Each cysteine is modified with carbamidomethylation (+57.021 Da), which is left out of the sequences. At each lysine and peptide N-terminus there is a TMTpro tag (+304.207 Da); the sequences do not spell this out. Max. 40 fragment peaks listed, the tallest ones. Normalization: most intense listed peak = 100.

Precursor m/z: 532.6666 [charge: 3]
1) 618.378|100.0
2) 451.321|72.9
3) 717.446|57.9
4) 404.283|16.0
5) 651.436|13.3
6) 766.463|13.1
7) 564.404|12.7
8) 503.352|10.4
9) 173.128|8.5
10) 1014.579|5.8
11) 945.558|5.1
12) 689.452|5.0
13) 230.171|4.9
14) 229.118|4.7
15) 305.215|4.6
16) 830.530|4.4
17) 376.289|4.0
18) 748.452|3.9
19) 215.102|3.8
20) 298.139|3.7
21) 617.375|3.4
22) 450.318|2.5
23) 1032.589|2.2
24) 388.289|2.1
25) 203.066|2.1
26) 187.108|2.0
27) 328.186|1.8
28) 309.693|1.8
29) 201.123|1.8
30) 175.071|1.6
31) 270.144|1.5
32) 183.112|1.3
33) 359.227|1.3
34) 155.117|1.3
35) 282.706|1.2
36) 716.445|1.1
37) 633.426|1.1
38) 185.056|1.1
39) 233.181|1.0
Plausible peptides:
- VVDVLDSIK - 0.99
Mass error: -0.7 ppm; Share of listed intensity explained: 94%; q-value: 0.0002; Protein's organism: Homo sapiens; Stretches of unproven order: none
Ions assigned:
1) 618.378|100.0 [b3]
2) 451.321|72.9 [y1]
3) 717.446|57.9 [b4]
4) 404.283|16.0 [b1]
5) 651.436|13.3 [y3]
6) 766.463|13.1 [y4]
7) 564.404|12.7 [y2]
8) 503.352|10.4 [b2]
9) 173.128|8.5 [internal SI-CO]
10) 1014.579|5.8 [b7-H2O]
11) 945.558|5.1 [b6]
12) 689.452|5.0 [a4]
13) 230.171|4.9 [unknown]
14) 229.118|4.7 [internal LD]
15) 305.215|4.6 [intact tag]
16) 830.530|4.4 [b5]
17) 376.289|4.0 [a1]
18) 748.452|3.9 [y4-H2O]
19) 215.102|3.8 [internal VD]
20) 298.139|3.7 [unknown]
21) 617.375|3.4 [unknown]
22) 450.318|2.5 [unknown]
23) 1032.589|2.2 [b7]
24) 388.289|2.1 [unknown]
25) 203.066|2.1 [internal DS]
26) 187.108|2.0 [internal VD-CO]
27) 328.186|1.8 [internal DVL]
28) 309.693|1.8 [unknown]
29) 201.123|1.8 [internal SI]
30) 175.071|1.6 [internal DS-CO]
31) 270.144|1.5 [unknown]
32) 183.112|1.3 [internal SI-H2O]
33) 359.227|1.3 [unknown]
34) 155.117|1.3 [unknown]
35) 282.706|1.2 [y2^2+]
36) 716.445|1.1 [unknown]
37) 633.426|1.1 [y3-H2O]
38) 185.056|1.1 [internal DS-H2O]
39) 233.181|1.0 [unknown]

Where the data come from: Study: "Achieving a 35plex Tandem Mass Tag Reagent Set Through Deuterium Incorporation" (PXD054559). The sample analysed here came from Homo sapiens. Sample conditions: material: cells. Peptides were produced with trypsin as the protease. Note that fragmentation was by HCD.